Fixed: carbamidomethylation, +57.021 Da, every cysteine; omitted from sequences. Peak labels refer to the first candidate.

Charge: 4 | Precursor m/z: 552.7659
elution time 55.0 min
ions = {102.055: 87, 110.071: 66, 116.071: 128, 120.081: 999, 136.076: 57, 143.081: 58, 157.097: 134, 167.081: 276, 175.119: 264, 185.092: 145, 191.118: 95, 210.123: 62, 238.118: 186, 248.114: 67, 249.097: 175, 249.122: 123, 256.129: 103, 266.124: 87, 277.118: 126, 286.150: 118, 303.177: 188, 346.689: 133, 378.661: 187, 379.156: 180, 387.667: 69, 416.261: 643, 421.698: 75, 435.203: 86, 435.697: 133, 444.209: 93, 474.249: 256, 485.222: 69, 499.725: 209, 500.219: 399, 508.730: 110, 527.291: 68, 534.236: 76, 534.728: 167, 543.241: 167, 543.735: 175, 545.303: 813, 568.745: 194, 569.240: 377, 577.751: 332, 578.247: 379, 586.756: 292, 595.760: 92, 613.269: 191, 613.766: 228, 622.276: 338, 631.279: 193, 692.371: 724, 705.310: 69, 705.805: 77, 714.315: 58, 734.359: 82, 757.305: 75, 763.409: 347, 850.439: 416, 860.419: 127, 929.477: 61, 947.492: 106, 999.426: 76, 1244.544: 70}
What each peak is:
- 175.119: y1
- 303.177: y2
- 416.261: y3
- 545.303: y4
- 692.371: y5
- 346.689: y5^2
- 763.409: y6
- 850.439: y7
- 947.492: y8
- 474.249: y8^2
- 266.124: b2
- 387.667: b7^2
- 444.209: b8^2
- 508.730: b9^2
- 595.760: b11^2
- 631.279: b12^2
- 286.150: y2-NH3
- 527.291: y4-H2O
- 929.477: y8-H2O
- 248.114: b2-H2O
- 249.097: b2-NH3
- 757.305: b7-NH3
- 378.661: b7-H2O^2
- 379.156: b7-NH3^2
- 435.203: b8-H2O^2
- 435.697: b8-NH3^2
- 999.426: b9-NH3
- 499.725: b9-H2O^2
- 500.219: b9-NH3^2
- 543.241: b10-H2O^2
- 543.735: b10-NH3^2
- 586.756: b11-H2O^2
- 622.276: b12-H2O^2
- 714.315: b14-H2O^2
- 157.097: internal-PS-CO
- 167.081: internal-PS-H2O
- 185.092: internal-PS
- 238.118: internal-SAP-H2O
- 249.122: internal-FE-CO
- 256.129: internal-SAP
- 277.118: internal-FE
- 102.055: imm(E)
- 110.071: imm(H)
- 120.081: imm(F)
Candidate: QHAGEHNLESSAPSAFELQR (very high)
Molecular formula: C93H142N30O33
Theoretical neutral mass: 2207.0356 Da
Precursor error: -0.5 ppm
Source protein: 60S acidic ribosomal protein P3 (AXG93_2834s1060, A0A176WHU5)
Location: 19-38
Order not fixed by the main ion series: Q1-H2, A3-N7

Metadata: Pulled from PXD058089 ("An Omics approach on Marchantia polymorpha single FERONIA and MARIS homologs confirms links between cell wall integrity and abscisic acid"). Species sampled: Marchantia polymorpha. Sample conditions: run type: fraction series; material: thallus with rhizoids; pooled conditions: Tak-1, Tak-2, Mpfer-1, Mpmri-1; extract: strong cation exchange fractionation; fraction: SCX fraction 8. Proteins were subjected to digestion with trypsin. Fragmentation was carried out by HCD, with Q Exactive Plus as the instrument.